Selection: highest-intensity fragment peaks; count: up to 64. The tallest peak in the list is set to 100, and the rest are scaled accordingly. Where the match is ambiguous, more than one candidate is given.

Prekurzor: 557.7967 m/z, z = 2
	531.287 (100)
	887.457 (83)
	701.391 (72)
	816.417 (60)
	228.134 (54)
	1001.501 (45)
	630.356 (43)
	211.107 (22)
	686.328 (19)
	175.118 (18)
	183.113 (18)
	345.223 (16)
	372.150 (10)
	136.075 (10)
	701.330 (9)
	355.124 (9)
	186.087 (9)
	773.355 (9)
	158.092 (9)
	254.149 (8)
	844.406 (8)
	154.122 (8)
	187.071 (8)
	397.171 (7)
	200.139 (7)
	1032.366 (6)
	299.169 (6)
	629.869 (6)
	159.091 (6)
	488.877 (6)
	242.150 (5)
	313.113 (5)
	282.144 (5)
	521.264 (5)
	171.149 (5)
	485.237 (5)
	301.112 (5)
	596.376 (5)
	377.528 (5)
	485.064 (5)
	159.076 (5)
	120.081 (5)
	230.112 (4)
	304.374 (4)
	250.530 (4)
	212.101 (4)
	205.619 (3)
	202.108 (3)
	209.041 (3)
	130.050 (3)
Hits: {"INADAVGELGR": "very high, 99%"}
Precursor mass error: +0.9 ppm
Explained intensity: 76%
Backbone bonds with an ion: 8 of 10
Species: Candidatus Thiodictyon
Stretches of unproven order: G7-E8, L9-G10
Ion assignments:
| m/z | ion |
|---|---|
| 175.12 | y1 |
| 345.22 | y3 |
| 531.29 | y5 |
| 630.36 | y6 |
| 701.39 | y7 |
| 816.42 | y8 |
| 887.46 | y9 |
| 1001.50 | y10 |
| 228.13 | b2 |
| 299.17 | b3 |
| 485.24 | b5 |
| 158.09 | y1-17 |
| 211.11 | b2-17 |
| 282.14 | b3-17 |
| 397.17 | b4-17 |
| 200.14 | a2 |
| 159.08 | int. AD-28 |
| 186.09 | int. NA |
| 187.07 | int. AD |
| 301.11 | int. NAD |
| 372.15 | int. NADA |

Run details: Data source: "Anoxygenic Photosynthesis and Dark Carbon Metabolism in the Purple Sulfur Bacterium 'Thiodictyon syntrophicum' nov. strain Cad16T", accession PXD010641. Source organism: Candidatus Thiodictyon syntrophicum str. Cad16. Cleaved with trypsin. The fragmentation method was HCD, and the measurements were made on Q Exactive.